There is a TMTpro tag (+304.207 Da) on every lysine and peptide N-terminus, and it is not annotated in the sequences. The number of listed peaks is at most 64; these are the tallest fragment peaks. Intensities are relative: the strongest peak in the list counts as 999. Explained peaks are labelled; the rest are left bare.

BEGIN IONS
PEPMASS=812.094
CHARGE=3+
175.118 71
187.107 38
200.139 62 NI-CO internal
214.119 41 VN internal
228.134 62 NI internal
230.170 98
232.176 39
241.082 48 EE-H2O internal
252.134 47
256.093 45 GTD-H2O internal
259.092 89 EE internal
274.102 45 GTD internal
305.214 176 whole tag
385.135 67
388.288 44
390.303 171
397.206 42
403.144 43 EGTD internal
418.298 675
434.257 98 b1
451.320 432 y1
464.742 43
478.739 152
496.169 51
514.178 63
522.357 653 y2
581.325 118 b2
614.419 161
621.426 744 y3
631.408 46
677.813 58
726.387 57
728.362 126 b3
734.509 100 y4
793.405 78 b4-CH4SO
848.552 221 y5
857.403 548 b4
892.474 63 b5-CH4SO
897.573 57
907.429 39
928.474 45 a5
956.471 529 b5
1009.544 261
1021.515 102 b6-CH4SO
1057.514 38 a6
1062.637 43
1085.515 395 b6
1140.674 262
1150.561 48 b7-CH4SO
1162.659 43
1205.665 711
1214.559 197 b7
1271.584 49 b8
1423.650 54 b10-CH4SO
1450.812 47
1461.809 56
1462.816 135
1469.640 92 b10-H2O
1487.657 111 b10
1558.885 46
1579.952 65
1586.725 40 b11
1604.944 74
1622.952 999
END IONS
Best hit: EFM[Oxidation]EVEEGTDVNIVAK
Reliability: secure
Theoretical neutral mass: 2433.2594 Da
Bonds covered: 14 of 15
Protein: Titin (Ttn, A2ASS6)
Protein positions: 17913-17928

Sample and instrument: The sample material stems from Mus musculus. Sample details: strain: C57BL/6J; genotype: wild type; mixed in run: ages 6, 15, 24 and 30 months. The proteins underwent trypsin digestion. Spectra were acquired on Orbitrap Fusion Lumos.